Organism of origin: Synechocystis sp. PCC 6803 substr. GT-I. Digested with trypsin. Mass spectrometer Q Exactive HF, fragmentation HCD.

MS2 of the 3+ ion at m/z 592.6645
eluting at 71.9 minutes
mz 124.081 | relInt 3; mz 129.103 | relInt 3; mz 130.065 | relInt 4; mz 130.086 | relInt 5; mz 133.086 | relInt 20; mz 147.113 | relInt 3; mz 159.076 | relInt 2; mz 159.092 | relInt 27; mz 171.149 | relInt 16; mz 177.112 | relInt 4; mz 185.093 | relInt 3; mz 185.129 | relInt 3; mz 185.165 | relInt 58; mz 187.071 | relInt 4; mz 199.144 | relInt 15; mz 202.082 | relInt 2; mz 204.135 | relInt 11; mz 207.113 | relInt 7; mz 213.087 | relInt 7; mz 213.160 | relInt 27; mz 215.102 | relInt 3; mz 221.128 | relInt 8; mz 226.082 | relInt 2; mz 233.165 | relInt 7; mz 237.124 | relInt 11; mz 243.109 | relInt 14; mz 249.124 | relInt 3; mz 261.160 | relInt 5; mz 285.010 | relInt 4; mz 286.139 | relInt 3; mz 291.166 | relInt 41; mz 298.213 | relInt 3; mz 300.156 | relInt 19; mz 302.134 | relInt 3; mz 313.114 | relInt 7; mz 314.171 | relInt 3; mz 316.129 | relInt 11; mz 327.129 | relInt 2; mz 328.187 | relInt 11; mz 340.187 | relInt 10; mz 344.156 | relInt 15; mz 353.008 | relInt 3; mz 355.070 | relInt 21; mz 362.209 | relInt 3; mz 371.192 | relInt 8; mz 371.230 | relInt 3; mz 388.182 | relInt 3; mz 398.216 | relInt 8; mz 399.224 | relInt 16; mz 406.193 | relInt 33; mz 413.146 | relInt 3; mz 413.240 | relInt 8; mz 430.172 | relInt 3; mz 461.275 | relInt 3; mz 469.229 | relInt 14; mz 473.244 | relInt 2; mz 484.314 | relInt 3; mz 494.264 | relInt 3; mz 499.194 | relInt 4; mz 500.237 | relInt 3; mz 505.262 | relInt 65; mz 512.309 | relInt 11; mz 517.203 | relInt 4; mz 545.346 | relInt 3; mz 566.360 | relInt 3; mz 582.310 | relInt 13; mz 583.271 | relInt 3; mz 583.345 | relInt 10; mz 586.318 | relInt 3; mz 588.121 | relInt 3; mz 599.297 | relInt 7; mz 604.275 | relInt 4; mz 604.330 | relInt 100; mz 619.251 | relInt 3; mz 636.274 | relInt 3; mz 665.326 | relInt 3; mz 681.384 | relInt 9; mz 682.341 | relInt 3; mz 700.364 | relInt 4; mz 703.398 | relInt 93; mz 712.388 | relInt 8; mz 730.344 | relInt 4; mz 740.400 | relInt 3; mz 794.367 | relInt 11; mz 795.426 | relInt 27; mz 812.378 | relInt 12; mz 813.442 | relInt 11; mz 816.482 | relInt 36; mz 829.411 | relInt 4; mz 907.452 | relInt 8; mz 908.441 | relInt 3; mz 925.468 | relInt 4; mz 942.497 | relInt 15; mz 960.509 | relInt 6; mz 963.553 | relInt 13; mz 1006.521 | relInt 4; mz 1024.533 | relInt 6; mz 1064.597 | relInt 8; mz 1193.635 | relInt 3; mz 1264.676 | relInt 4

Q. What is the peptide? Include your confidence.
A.
- IVDALAETFLVVVDSGK	99%

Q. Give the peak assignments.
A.
147.113,y1
204.135,y2
291.166,y3
406.193,y4
505.262,y5
604.330,y6
703.398,y7
816.482,y8
963.553,y9
1064.597,y10
1193.635,y11
1264.676,y12
213.160,b2
328.187,b3
399.224,b4
512.309,b5
583.345,b6
712.388,b7
813.442,b8
960.509,b9
129.103,y1-H2O
130.086,y1-NH3
388.182,y4-H2O
586.318,y6-H2O
795.426,b8-H2O
942.497,b9-H2O
185.165,a2
371.230,a4
484.314,a5
159.076,internal-DA-CO
171.149,internal-VV-CO
185.129,internal-AL
187.071,internal-DA
199.144,internal-VV
215.102,internal-VD
221.128,internal-TF-CO
233.165,internal-FL-CO
249.124,internal-TF
261.160,internal-FL
286.139,internal-VDA
298.213,internal-VVV
300.156,internal-DAL
302.134,internal-AET
314.171,internal-LAE
362.209,internal-TFL
371.192,internal-DALA
413.240,internal-VVVD
461.275,internal-TFLV